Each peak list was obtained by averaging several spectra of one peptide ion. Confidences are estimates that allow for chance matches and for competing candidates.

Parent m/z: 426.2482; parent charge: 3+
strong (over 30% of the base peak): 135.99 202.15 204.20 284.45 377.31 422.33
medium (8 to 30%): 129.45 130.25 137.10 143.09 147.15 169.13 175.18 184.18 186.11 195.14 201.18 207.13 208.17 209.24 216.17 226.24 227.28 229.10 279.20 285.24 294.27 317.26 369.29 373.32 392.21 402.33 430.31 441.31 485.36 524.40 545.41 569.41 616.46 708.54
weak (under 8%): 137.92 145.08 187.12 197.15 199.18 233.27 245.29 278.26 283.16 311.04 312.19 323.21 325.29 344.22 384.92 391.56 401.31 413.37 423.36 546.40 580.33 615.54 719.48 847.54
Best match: KPPVFYDLLGK (confidence 99%)
Modifications: none
Elemental formula: C63H97N13O15
Share of listed intensity explained: 38%
Cleavages seen: 9 of 10
Residues the ladder does not order: K1-P2
Matched peaks:
- immonium Y, 135.99
- y1+, 147.15
- y2+, 204.20
- b2+, 226.24
- y3+, 317.26
- b3+, 323.21
- y4-NH3+, 413.37
- b4+, 422.33
- b4+ 13C, 423.36
- y4+, 430.31
- y5+, 545.41
- y5+ 13C, 546.40
- b5+, 569.41
- y6+, 708.54
- b7+, 847.54

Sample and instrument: Derived from Zea mays. Fragmentation = HCD. Fragment tolerance: 0.5 m/z.